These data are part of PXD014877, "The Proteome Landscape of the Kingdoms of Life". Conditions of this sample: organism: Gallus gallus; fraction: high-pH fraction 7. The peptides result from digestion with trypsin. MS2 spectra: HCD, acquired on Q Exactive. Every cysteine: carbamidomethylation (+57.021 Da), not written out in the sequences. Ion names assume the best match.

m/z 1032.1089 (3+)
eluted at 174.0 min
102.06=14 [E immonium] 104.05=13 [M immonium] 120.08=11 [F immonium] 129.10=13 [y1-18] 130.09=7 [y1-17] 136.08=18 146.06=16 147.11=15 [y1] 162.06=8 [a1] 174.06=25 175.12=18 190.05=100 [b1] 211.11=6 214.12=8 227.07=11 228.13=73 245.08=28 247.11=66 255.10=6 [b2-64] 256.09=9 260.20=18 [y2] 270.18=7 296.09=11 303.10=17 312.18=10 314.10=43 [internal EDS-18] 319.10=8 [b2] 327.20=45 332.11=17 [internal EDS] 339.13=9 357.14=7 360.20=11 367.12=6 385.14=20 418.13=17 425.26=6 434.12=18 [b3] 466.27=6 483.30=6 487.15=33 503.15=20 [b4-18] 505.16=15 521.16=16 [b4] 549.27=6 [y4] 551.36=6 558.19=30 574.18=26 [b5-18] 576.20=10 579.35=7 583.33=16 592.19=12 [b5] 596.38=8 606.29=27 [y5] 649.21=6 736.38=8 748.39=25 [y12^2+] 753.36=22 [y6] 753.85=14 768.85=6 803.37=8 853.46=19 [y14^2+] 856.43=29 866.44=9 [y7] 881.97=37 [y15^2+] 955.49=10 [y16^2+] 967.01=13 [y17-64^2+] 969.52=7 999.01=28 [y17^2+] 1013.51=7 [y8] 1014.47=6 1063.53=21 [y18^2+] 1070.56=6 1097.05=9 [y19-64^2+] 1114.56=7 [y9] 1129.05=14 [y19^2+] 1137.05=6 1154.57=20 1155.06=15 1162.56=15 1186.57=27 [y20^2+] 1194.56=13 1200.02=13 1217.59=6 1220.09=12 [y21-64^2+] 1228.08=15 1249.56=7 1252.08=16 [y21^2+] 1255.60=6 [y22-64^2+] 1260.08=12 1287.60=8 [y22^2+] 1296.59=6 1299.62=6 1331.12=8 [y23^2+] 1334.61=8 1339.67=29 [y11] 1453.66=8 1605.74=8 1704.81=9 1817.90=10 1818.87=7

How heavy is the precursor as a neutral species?
3093.305 Da, calculated as (m/z − 1.00728) × 3.

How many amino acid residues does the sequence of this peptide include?
Its length is 26 residues.

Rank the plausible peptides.
[Acetyl]-M[Oxidation]EDSAMDMESM[Oxidation]GPLRPQTFLFGCELK, 85%; anything else, 15%
Looks chimeric with: LNVVGLVGSIDNDFCGTDM[Oxidation]TIGTDSALHR (3+, m/z 1031.83): y1 175.12, b2 228.13, y2 312.18, b3 327.20, y3 425.26, b5 483.30, y5 583.33, b6 596.38, y8 856.43, y9 969.52, y10 1070.56